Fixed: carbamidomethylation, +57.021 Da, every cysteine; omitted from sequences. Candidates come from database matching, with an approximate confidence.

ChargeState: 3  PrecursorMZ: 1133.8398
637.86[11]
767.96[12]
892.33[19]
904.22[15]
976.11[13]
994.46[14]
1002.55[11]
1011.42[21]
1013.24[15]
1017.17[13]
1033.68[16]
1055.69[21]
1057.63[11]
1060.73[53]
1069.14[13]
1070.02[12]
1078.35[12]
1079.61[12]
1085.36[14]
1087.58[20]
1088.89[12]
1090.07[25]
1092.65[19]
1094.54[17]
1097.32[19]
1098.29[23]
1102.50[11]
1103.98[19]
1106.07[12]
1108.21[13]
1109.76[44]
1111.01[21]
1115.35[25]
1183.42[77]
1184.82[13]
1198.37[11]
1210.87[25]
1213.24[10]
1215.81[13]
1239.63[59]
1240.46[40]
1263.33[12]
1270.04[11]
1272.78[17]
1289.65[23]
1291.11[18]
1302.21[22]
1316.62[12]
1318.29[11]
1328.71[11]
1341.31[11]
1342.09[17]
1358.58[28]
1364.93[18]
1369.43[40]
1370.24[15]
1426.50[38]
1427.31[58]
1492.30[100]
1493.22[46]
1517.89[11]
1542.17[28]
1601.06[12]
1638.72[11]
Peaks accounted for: y13^2+ at 767.96; y18^2+ at 1011.42; y19^2+ at 1069.14; y21^2+ at 1183.42; y22^2+ at 1239.63; y24^2+ at 1369.43; y25^2+ at 1426.50; y26^2+ at 1492.30; y27^2+ at 1542.17; b15 at 1638.72
ID: NSDVMDCVILDDGGFLLMANHDDYTNQIGR isolated at M+1, probability 60%

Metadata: The digest was prepared with trypsin. The fragmentation method was CID. Fragment tolerance: 0.5 m/z.